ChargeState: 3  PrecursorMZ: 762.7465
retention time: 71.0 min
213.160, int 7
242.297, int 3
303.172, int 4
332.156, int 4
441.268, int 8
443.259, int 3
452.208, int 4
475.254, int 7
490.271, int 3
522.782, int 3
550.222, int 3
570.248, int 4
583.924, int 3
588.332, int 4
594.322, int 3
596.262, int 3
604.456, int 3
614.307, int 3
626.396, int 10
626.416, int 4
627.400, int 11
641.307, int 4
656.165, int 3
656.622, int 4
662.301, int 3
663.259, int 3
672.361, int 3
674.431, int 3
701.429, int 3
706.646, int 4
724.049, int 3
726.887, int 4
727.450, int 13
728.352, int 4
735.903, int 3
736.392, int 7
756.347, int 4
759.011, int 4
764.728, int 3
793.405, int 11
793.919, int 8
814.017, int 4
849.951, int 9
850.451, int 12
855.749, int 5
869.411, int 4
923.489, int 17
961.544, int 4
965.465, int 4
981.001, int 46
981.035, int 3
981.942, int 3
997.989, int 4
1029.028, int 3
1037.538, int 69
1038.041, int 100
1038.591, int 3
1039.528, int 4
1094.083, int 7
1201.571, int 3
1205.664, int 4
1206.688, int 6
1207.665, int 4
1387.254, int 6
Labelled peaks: 303.172 y2 | 626.396 y5 | 727.450 y6 | 961.544 y8 | 1205.664 y10 | 735.903 y12++ | 793.405 y13++ | 849.951 y14++ | 923.489 y15++ | 981.001 y16++ | 1037.538 y17++ | 1094.083 y18++ | 213.160 b2 | 441.268 b4 | 588.332 b5 | 701.429 b6 | 594.322 y10-H2O++ | 726.887 y12-H2O++ | 1029.028 y17-NH3++ | 850.451 y14++ isotope | 1038.041 y17++ isotope
ID: VLLDFLDQHPFSFTPLIQR 0.99
Formula: C109H164N26O28
Precursor error: -1.4 ppm
Explained intensity: 66%
Bond coverage: 12 of 18
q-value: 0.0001
Protein: Importin-11 (IPO11, Q9UI26)
Organism: Homo sapiens
Order not shown by the fragments: Q8-H9, P10-F11, S12-F13, P15-I17, Q18-R19

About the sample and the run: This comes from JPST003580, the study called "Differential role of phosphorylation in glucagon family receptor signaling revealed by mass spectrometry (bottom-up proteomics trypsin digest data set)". Organism of origin: Homo sapiens. Recorded for this sample: strain: FreeStyle 293-F; material: cells; treatment: GIP (1-42); dose: 1 µM; time: 10 min. The peptides come from proteins digested with trypsin.